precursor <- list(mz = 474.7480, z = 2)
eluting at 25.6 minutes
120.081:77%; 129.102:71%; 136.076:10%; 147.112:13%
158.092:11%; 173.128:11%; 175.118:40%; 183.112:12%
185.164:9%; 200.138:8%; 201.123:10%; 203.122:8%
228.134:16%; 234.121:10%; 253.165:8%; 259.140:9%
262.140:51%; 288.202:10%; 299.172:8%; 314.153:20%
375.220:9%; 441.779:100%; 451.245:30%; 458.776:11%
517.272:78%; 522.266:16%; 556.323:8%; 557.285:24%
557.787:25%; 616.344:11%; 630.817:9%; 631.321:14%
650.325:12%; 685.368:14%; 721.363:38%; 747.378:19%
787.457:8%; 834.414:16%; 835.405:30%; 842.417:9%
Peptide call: LNAQEAFR (confident, 99%)
Chemical formula: C41H65N13O13
Intensity explained: 29%
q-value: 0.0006
Protein: Integrin beta-8 (Itgb8, Q0VBD0)
Position in protein: 757-764
Species: Mus musculus
Stretches of unproven order: E5-F7
Ions assigned:
120.081:77% (imm F); 129.102:71% (?); 136.076:10% (?); 147.112:13% (?)
158.092:11% (y(1)-NH3); 173.128:11% (?); 175.118:40% (y(1)); 183.112:12% (?)
185.164:9% (?); 200.138:8% (a(2)); 201.123:10% (?); 203.122:8% (?)
228.134:16% (b(2)); 234.121:10% (?); 253.165:8% (?); 259.140:9% (?)
262.140:51% (?); 288.202:10% (?); 299.172:8% (b(3)); 314.153:20% (?)
375.220:9% (?); 441.779:100% (?); 451.245:30% (?); 458.776:11% (?)
517.272:78% (?); 522.266:16% (y(4)); 556.323:8% (?); 557.285:24% (?)
557.787:25% (?); 616.344:11% (?); 630.817:9% (?); 631.321:14% (?)
650.325:12% (y(5)); 685.368:14% (?); 721.363:38% (y(6)); 747.378:19% (?)
787.457:8% (?); 834.414:16% (?); 835.405:30% (y(7)); 842.417:9% (?)

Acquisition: The study covers Homo sapiens and Mus musculus. Conditions of this sample: strain: C57BL/6; material: cerebellum; genotype: Sacs knockout; extract: whole tissue lysate (8 M urea); method: Orbitrap Exploris 480. Proteins were subjected to digestion with trypsin. The method of fragmentation was HCD.